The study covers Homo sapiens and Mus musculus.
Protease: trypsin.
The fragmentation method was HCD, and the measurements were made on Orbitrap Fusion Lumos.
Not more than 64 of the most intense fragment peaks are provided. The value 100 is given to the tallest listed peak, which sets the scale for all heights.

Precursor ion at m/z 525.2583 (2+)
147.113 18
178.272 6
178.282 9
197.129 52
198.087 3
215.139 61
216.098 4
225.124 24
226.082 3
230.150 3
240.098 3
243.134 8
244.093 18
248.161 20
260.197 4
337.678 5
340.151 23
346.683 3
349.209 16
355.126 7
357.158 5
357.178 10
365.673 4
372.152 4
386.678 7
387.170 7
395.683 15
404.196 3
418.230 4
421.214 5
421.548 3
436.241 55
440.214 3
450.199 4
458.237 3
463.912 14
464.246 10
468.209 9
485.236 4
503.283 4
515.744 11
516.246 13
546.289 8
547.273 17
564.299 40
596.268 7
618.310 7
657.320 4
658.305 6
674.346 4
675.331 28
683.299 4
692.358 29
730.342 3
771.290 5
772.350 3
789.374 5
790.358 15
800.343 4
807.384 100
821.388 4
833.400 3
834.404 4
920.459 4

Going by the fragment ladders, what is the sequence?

The 2+ precursor ion, m/z 525.2583, has neutral mass 1048.502 Da.

With water plus a proton (19.018) as the starting point, the y ladder from the C-terminus reads:
y1 147.113: +128.095 = K
y2 248.161: +101.048 = T
y3 349.209: +101.048 = T
y4 436.241: +87.032 = S
y5 564.299: +128.058 = Q
y6 692.358: +128.059 = Q
y7 807.384: +115.026 = D
How far from the last y ion to MH+? 242.13 = maybe E + L/I, or K + N; order not shown

Reading, N- to C-terminus: [gap 242.13]DQQSTTK (unresolved stretches are given as masses).

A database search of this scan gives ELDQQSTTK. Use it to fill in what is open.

The gap of 242.13 is EL, calculated 242.127.
The peptide's calculated mass is 1048.504 Da.

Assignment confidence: 0.99
Peak assignments: y1 at 147.113 | QS-18 internal at 198.087 | a2 at 215.139 | QS internal at 216.098 | b2-18 at 225.124 | y2-18 at 230.150 | b2 at 243.134 | DQ internal at 244.093 | y2 at 248.161 | y6-18^2 at 337.678 | b3-18 at 340.151 | y6^2 at 346.683 | y3 at 349.209 | LDQ internal at 357.178 | DQQ internal at 372.152 | y7-17^2 at 395.683 | y7^2 at 404.196 | y4-18 at 418.230 | y4 at 436.241 | b4-18 at 468.209 | LDQQ internal at 485.236 | y5-18 at 546.289 | y5-17 at 547.273 | y5 at 564.299 | b5-18 at 596.268 | y6-18 at 674.346 | y6-17 at 675.331 | b6-18 at 683.299 | y6 at 692.358 | y7-18 at 789.374 | y7-17 at 790.358 | y7 at 807.384